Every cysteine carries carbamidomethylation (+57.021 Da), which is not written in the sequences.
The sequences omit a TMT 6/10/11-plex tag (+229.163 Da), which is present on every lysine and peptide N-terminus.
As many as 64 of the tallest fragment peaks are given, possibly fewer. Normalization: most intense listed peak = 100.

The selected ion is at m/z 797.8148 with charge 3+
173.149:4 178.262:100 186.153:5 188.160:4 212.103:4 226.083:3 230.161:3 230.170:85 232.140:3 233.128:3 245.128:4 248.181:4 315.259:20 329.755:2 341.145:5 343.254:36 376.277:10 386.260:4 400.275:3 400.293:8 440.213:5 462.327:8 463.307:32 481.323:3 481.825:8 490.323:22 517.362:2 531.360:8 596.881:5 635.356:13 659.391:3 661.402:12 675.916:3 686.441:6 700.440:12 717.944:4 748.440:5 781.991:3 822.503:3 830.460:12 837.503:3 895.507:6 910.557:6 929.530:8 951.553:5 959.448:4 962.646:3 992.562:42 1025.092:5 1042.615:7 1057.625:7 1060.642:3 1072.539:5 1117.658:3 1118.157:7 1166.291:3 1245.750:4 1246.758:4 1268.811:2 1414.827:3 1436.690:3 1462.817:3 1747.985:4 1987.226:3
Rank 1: IFPNEVLKPFLGDSK 0.99
Molecular formula: C105[13C]12H186N21[15N]3O28
Theoretical neutral mass: 2390.4182 Da
Cleavages seen: 11 of 14
Measured neutral mass: 2390.423 Da
Explained peaks: internal PN = 212.103, intact tag = 230.170, internal FP = 245.128, a1 = 315.259, internal PNE = 341.145, b1 = 343.254, y1 = 376.277, internal PNEV = 440.213, a2 = 462.327, y2 = 463.307, b2 = 490.323, y4 = 635.356, b8++ = 700.440, y5 = 748.440, b10++ = 822.503, b5 = 830.460, y11-NH3++ = 837.503, y6 = 895.507, internal PNEVLK = 910.557, b6 = 929.530, y13++ = 951.553, y7 = 992.562, y14++ = 1025.092, b7 = 1042.615

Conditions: Sample source (organism): Cricetulus griseus. RIPA lysis, DTT/iodoacetamide, SP3 cleanup, on-bead trypsin digestion, TMT10plex labelling, pooling, basic reversed-phase fractionation into 24 fractions; nanoLC C18 90 min gradient, Orbitrap Fusion Lumos, data-dependent top-15 HCD MS2. Experimental condition: tmt channels: CHO-K1-IgG cells, CHL-YN-IgG cells, lung tissue (triplicates); fraction: 23. Cleavage enzyme: trypsin. The mass spectrometer used was Orbitrap Fusion Lumos, with HCD as the fragmentation method.